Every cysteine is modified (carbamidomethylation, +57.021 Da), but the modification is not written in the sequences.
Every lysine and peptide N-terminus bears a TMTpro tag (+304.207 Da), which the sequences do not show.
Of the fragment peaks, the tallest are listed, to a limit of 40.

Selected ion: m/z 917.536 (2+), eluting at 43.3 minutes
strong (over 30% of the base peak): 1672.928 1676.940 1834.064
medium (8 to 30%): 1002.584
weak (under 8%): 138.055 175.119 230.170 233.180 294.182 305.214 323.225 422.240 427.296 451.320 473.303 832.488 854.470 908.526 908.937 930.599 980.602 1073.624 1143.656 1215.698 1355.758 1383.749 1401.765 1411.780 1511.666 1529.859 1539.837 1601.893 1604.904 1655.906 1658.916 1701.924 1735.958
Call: KQDAFYK + a sodium ion in place of a proton (+21.982 Da) (site open)
Estimated confidence: speculative
Alternative assignments: none close
Observed mass: 1833.057 Da
Interpreted peaks:
mz,ion
451.320,y1+
832.488,y4+
1002.584,b3+
1073.624,b4+
1383.749,b6+
1355.758,a6+
908.526,precursor-H2O++
1834.064,precursor+
305.214,intact tag

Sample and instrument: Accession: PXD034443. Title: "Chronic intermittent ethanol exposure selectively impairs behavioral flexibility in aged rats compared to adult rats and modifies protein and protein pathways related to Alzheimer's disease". Sampled organism(s): Rattus norvegicus. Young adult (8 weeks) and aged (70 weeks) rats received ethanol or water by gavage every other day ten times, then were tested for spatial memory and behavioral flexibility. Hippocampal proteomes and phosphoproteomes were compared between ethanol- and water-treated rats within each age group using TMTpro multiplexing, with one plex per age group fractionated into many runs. Sample details: material: hippocampus; time: aged (70 weeks old at start); tmt mix: ethanol gavage and water gavage rats; fraction: 13. Proteins were proteolysed with trypsin. The mass spectrometer used for acquisition was Q Exactive HF.